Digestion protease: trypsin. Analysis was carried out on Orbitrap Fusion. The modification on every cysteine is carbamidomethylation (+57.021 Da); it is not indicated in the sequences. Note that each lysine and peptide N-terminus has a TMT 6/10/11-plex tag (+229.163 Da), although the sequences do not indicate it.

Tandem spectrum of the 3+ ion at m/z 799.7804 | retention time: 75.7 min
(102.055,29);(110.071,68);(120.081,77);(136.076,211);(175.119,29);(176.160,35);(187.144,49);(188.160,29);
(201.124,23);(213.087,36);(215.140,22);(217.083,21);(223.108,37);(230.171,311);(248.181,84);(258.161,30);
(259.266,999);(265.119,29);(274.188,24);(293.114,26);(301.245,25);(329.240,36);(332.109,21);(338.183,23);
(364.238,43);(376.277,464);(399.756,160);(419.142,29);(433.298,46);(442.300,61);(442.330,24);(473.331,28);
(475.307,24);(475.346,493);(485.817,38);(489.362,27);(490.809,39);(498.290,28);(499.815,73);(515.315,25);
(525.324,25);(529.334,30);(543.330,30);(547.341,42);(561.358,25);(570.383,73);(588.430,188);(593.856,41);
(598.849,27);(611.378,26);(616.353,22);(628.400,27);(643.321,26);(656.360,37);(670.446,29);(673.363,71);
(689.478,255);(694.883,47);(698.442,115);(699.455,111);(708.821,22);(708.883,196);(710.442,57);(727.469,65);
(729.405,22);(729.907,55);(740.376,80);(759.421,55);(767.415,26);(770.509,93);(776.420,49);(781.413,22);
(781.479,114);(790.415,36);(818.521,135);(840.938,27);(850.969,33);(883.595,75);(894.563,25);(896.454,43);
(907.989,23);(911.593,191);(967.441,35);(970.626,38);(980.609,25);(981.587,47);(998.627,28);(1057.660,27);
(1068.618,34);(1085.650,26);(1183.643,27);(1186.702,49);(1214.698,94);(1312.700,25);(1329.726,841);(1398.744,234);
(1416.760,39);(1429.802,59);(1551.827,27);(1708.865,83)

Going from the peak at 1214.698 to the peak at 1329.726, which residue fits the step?
Observed difference: 115.028. Matching residue: aspartate (D). Residue mass: 115.027.

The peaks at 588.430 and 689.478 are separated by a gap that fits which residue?
The spacing comes out at 101.048. That corresponds to threonine (T), residue mass 101.048.

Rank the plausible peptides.
REIVAISSEDSYETIVK
Confidence in the match: 99%

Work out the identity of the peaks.
376.28 y1
475.35 y2
588.43 y3
689.48 y4
818.52 y5
981.59 y6
1068.62 y7
1183.64 y8
515.32 b2
258.16 b2^2+
628.40 b3
727.47 b4
364.24 b4^2+
399.76 b5^2+
911.59 b6
998.63 b7
499.82 b7^2+
1085.65 b8
543.33 b8^2+
1214.70 b9
1329.73 b10
1416.76 b11
708.88 b11^2+
790.42 b12^2+
1708.87 b13
498.29 b2-NH3
611.38 b3-NH3
710.44 b4-NH3
781.48 b5-NH3
894.56 b6-NH3
980.61 b7-H2O
490.81 b7-H2O^2+
598.85 b9-H2O^2+
656.36 b10-H2O^2+
1398.74 b11-H2O
781.41 b12-H2O^2+
896.45 b14-H2O^2+
883.60 a6
970.63 a7
1057.66 a8
1186.70 a9
187.14 int. TI-CO
201.12 int. IS
215.14 int. TI
217.08 int. SE
265.12 int. YE-CO
293.11 int. YE
332.11 int. SED
419.14 int. SSED
102.06 immonium E
136.08 immonium Y
230.17 intact tag

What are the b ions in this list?
b2, b3, b4, b5, b6, b7, b8, b9, b10, b11, b12 and b13.

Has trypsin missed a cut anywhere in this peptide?
1: after R1.

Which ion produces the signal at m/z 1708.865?
Peak at m/z 1708.865, assigned b13: the first 13 residues (REIVAISSEDSYE), charge 1+.

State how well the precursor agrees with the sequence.
-0.5 ppm, based on a calculated m/z of 799.7808.